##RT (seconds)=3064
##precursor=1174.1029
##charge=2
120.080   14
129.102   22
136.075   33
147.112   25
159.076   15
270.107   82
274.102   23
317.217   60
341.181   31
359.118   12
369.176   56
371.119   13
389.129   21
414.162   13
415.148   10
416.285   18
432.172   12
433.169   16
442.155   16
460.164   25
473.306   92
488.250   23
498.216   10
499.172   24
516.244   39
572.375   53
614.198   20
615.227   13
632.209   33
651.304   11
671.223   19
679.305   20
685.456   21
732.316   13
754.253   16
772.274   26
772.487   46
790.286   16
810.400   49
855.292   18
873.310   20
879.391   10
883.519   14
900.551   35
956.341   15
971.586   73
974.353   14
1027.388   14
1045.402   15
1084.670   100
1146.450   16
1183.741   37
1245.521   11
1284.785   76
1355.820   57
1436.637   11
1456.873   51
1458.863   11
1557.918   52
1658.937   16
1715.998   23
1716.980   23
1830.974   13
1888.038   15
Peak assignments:
y_1	147.112
y_3	317.217
y_4	416.285
y_5	473.306
y_6	572.375
y_7	685.456
y_8	772.487
y_9	900.551
y_10	971.586
y_11	1084.670
y_12	1183.741
y_13	1284.785
y_14	1355.820
y_15	1456.873
y_16	1557.918
y_18	1715.998
y_20	1888.038
b_2	159.076
b_3	274.102
b_4	389.129
b_5	460.164
b_7	632.209
b_9	790.286
y_1-H2O	129.102
y_9-NH3	883.519
b_4-H2O	371.119
b_5-H2O	442.155
b_6-H2O	499.172
b_7-H2O	614.198
b_8-H2O	671.223
b_9-H2O	772.274
b_10-H2O	873.310
b_11-H2O	974.353
b_12-H2O	1045.402
b_13-H2O	1146.450
b_14-H2O	1245.521
a_5	432.172
int(GDDA)	359.118
Peptide call: TGDDAGDGTTTATVLAQSIVGVGLK
Confidence: 99%
Competing matches: none close
Modifications: none; Chemical formula: C98H167N27O39; Share of listed intensity explained: 68%; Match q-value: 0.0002; Neutral mass: 2346.191 Da

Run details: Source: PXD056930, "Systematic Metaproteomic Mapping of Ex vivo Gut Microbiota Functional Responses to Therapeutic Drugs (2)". Sample conditions: organism: human gut metagenome; material: feces (ex vivo cultured gut microbiota). For digestion, trypsin was used. MS/MS on Orbitrap Exploris 480, fragmentation by HCD.